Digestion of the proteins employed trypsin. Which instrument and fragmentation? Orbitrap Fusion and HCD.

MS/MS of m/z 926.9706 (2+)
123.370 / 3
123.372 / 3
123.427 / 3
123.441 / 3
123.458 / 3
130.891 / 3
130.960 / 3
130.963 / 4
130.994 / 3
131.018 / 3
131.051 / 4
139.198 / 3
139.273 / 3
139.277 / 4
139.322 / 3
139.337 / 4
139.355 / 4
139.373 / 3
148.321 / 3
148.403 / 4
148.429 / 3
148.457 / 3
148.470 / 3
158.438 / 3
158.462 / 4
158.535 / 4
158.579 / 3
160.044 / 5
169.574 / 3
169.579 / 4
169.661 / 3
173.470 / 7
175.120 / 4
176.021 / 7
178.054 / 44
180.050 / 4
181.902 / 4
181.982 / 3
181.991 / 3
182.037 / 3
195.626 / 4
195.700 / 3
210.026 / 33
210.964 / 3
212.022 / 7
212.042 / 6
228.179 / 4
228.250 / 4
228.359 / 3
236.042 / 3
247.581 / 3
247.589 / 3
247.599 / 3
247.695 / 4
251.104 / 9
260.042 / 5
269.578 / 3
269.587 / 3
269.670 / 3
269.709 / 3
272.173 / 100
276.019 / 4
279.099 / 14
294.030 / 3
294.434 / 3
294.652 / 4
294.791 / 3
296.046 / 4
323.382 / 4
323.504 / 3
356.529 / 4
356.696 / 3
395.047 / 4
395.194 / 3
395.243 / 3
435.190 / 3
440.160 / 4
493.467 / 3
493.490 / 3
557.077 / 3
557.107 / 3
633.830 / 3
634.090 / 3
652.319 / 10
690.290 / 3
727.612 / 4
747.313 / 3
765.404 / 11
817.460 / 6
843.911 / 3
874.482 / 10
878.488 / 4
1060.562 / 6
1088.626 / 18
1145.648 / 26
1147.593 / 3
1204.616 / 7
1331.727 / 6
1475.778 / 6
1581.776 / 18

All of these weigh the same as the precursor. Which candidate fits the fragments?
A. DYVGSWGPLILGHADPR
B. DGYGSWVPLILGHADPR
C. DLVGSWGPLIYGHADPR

Final answer: A, DYVGSWGPLILGHADPR. b and y ions matched in the spectrum: 12 for A, 7 for B and 4 for C.

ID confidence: 99%
Peak labels: y1 (175.12), y2 (272.17), y6 (652.32), y7 (765.40), y8 (878.49), y10 (1088.63), y11 (1145.65), y12 (1331.73), y14 (1475.78), b2 (279.10), b4 (435.19), b15 (1581.78), b6-H2O (690.29), b7-H2O (747.31), a2 (251.10)